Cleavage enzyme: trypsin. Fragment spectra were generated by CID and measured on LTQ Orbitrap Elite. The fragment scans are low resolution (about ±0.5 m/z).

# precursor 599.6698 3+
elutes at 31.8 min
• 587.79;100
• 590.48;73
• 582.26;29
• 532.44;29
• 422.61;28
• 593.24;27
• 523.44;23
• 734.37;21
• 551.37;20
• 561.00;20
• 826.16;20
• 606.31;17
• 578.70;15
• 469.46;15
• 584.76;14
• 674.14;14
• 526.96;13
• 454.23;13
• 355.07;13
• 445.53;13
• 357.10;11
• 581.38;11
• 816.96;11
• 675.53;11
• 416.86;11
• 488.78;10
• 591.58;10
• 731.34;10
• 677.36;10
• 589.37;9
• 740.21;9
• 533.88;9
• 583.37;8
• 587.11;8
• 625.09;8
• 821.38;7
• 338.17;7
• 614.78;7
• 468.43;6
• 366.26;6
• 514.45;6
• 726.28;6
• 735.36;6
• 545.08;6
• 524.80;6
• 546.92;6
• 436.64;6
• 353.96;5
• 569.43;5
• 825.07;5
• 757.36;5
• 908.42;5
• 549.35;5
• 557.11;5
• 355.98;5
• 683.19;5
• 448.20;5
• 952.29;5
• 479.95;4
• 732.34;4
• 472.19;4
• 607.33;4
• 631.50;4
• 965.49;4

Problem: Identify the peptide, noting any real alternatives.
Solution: KHPVVAVTGSSGAGTTTVK (0.99)

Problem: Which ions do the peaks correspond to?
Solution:
587.79,b13-H2O^2 or b13-NH3^2
532.44,b11^2
523.44,b11-H2O^2
734.37,y8
561.00,b12^2
826.16,b18^2 or y18-H2O^2
606.31,y6
445.53,b9^2
816.96,b18-H2O^2
675.53,b15^2
488.78,b10^2
731.34,b7
677.36,y7
589.37,y6-NH3
533.88,y12^2
821.38,y9
735.36,y8 isotope
908.42,y10
549.35,y5
448.20,y4
732.34,b7 isotope
607.33,y6 isotope
965.49,y11